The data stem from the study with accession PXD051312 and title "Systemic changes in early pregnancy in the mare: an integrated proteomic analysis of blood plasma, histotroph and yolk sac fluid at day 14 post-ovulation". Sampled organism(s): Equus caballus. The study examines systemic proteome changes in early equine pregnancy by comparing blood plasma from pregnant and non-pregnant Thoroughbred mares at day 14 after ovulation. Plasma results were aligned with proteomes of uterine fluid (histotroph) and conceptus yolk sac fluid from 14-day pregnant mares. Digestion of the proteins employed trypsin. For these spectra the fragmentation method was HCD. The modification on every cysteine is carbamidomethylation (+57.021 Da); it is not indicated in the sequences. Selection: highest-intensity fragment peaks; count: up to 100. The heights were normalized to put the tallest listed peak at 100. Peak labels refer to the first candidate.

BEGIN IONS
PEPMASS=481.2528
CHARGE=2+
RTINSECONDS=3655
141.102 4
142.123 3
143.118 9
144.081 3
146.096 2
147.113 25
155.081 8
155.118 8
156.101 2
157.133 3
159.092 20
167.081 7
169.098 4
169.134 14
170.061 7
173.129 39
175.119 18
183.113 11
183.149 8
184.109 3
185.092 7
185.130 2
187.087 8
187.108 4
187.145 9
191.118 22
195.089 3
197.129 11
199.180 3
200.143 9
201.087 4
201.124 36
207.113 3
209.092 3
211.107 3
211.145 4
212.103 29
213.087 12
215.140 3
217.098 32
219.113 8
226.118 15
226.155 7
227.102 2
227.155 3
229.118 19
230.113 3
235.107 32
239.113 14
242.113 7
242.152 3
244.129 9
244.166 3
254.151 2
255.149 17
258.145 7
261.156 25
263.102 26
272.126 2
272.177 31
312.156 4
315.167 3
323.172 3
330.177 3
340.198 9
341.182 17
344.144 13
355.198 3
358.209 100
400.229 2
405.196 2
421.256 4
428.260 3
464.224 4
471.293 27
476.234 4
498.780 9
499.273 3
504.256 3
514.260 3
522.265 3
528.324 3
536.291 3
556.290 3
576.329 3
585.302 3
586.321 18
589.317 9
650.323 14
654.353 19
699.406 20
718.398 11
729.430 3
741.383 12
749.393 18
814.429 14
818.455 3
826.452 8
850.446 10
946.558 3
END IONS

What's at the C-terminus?
K, that is, lysine.

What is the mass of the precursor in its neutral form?
(m/z − 1.00728) × 2 = 960.491 Da.

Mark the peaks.
147.113 → y1 +K
261.156 → y2 +N
358.209 → y3 +P
471.293 → y4 +L
586.321 → y5 +D
699.406 → y6 +I
814.429 → y7 +D
263.102 → b2 +FD
244.129 → y2-NH3
340.198 → y3-H2O
341.182 → y3-NH3
235.107 → a2
344.144 → internal-DID

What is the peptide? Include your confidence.
FDIDLPNK
Confidence: high

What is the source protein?
Copper transport protein ATOX1 (A0A9L0RWE3), residues 71 to 78.

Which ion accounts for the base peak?
What appears at m/z 358.209 is y3, namely the last 3 residues (PNK), charge 1+.